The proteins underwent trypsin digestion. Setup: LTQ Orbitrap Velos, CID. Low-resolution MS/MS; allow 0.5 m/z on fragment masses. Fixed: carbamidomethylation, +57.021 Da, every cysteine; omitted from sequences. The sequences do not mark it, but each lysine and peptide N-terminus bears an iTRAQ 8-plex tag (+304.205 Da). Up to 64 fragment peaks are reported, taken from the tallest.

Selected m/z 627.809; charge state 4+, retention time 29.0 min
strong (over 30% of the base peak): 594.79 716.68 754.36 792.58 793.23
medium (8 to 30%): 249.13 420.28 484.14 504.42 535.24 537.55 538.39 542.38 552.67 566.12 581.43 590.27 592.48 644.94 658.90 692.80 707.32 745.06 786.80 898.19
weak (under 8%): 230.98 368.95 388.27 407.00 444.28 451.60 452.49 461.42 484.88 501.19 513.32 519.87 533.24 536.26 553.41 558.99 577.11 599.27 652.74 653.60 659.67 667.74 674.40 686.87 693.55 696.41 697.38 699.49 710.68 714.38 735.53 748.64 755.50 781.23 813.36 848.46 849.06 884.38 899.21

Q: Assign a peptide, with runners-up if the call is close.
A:
1. DDKHGGYENAVHSGALDD | 99%

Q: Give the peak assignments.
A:
y2 249.13
b1 420.28
b2 535.24
b2 M+1 536.26
b9+++ 542.38
b10+++ 566.12
b5++ 581.43
b12+++ 644.94
y16+++ 658.90
y13++ 674.40
b14+++ 692.80
y7 714.38
b15+++ 716.68
b16+++ 754.36
b17+++ 792.58
y8 813.36
b10++ 848.46
y9 884.38
b11++ 898.19

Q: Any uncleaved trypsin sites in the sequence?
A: 1 (after K3).